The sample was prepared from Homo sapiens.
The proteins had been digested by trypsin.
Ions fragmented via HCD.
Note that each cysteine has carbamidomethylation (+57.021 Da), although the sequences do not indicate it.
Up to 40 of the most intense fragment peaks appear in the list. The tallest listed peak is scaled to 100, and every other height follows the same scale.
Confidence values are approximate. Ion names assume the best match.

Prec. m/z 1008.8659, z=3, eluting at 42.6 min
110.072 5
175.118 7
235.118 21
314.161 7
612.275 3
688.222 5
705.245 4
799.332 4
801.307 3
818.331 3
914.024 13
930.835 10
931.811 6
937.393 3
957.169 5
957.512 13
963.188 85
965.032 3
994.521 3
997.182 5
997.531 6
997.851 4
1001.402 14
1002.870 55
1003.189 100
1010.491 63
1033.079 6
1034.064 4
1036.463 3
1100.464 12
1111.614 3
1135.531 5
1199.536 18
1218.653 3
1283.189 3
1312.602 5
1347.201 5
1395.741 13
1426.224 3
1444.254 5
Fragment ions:
ion	m/z
y1 +R	175.12
y19²⁺	914.02
y21²⁺ +HT	1033.08
y25²⁺	1218.65
y27²⁺ +EQ	1347.20
y28²⁺ +P	1395.74
y29²⁺ +P	1444.25
b2 +HP	235.12
b3-H2O	314.16
precursor-H2O³⁺	1002.87
precursor-NH3³⁺	1003.19
imm H	110.07
Candidate peptides: {"HPPEQTNGVHTPPHVASALAGAVSPGALRR": "tentative"}
Neutral mass: 3023.576 Da